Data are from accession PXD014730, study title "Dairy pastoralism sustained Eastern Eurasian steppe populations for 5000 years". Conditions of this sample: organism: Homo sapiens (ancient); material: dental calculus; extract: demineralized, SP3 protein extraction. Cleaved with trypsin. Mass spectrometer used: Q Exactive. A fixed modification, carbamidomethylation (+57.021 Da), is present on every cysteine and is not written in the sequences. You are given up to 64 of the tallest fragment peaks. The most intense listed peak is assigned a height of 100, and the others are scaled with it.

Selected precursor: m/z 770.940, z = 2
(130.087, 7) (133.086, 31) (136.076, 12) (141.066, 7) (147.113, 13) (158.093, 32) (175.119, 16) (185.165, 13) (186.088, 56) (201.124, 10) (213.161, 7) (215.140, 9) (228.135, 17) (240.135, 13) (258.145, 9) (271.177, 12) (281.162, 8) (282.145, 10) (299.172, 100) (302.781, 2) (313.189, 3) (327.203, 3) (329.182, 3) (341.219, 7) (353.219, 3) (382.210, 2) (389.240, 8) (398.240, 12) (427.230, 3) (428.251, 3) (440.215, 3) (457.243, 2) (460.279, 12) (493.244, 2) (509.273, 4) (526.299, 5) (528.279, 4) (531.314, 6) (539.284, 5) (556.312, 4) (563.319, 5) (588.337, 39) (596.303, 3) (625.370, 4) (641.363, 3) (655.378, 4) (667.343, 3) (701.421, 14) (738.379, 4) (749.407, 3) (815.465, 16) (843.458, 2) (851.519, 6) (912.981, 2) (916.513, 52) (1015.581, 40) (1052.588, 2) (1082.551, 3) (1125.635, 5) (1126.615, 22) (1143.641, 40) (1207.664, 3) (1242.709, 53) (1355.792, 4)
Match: NAIVQVTNIGAALEK, probability 99%
Modifications: none | Theoretical neutral mass: 1539.8621 Da | Intensity explained: 81% | Backbone bonds with an ion: 12 of 14 | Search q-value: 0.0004 | Order not fixed by the main ion series: N1-A2, L13-E14
Ion assignments:
(130.087, 7)(y1-NH3) (133.086, 31)(?) (136.076, 12)(?) (141.066, 7)(?) (147.113, 13)(y1) (158.093, 32)(a2) (175.119, 16)(?) (185.165, 13)(internal IV-CO) (186.088, 56)(b2) (201.124, 10)(internal VT) (213.161, 7)(internal IV) (215.140, 9)(?) (228.135, 17)(internal VQ) (240.135, 13)(?) (258.145, 9)(y2-H2O) (271.177, 12)(a3) (281.162, 8)(b3-H2O) (282.145, 10)(b3-NH3) (299.172, 100)(b3) (302.781, 2)(?) (313.189, 3)(internal IGAA) (327.203, 3)(internal VQV) (329.182, 3)(internal QVT) (341.219, 7)(internal IVQ) (353.219, 3)(?) (382.210, 2)(?) (389.240, 8)(y3) (398.240, 12)(b4) (427.230, 3)(?) (428.251, 3)(internal VQVT) (440.215, 3)(?) (457.243, 2)(?) (460.279, 12)(y4) (493.244, 2)(?) (509.273, 4)(b5-NH3) (526.299, 5)(b5) (528.279, 4)(?) (531.314, 6)(y5) (539.284, 5)(?) (556.312, 4)(?) (563.319, 5)(y11-H2O²⁺) (588.337, 39)(y6) (596.303, 3)(?) (625.370, 4)(b6) (641.363, 3)(?) (655.378, 4)(?) (667.343, 3)(?) (701.421, 14)(y7) (738.379, 4)(?) (749.407, 3)(?) (815.465, 16)(y8) (843.458, 2)(?) (851.519, 6)(?) (912.981, 2)(?) (916.513, 52)(y9) (1015.581, 40)(y10) (1052.588, 2)(?) (1082.551, 3)(?) (1125.635, 5)(y11-H2O) (1126.615, 22)(y11-NH3) (1143.641, 40)(y11) (1207.664, 3)(?) (1242.709, 53)(y12) (1355.792, 4)(y13)